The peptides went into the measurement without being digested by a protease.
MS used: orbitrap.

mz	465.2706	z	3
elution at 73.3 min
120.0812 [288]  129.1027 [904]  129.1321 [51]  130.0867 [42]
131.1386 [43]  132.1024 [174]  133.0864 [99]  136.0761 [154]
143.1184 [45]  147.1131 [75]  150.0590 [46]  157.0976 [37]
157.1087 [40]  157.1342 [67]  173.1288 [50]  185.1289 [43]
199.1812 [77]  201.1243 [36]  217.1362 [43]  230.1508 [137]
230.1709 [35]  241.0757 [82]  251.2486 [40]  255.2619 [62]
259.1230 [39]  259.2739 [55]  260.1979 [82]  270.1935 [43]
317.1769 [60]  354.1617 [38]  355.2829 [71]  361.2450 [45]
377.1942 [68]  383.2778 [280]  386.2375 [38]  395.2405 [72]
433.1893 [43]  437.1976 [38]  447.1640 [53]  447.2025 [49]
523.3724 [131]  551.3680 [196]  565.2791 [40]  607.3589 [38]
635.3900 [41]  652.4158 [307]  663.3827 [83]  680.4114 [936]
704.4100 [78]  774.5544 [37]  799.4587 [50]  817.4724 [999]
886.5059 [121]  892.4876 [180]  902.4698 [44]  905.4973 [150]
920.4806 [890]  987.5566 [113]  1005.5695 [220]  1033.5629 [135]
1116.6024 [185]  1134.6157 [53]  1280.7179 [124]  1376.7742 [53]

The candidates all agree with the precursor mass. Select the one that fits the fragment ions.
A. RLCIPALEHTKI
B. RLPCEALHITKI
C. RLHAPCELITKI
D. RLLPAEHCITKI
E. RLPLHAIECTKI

Candidate D: RLLPAEHCITKI.

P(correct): 0.99
Peaks accounted for: [(132.1024, "y(1)"), (230.1508, "TK internal"), (241.0757, "HC internal"), (260.1979, "y(2)"), (270.1935, "b(2)"), (354.1617, "HCI internal"), (355.2829, "a(3)"), (361.2450, "y(3)"), (383.2778, "b(3)"), (523.3724, "a(5)"), (551.3680, "b(5)"), (652.4158, "a(6)"), (663.3827, "b(6)-NH3"), (680.4114, "b(6)"), (799.4587, "b(7)-H2O"), (817.4724, "b(7)"), (892.4876, "a(8)"), (902.4698, "b(8)-H2O"), (920.4806, "b(8)"), (1005.5695, "a(9)"), (1033.5629, "b(9)"), (1116.6024, "b(10)-H2O"), (1134.6157, "b(10)")]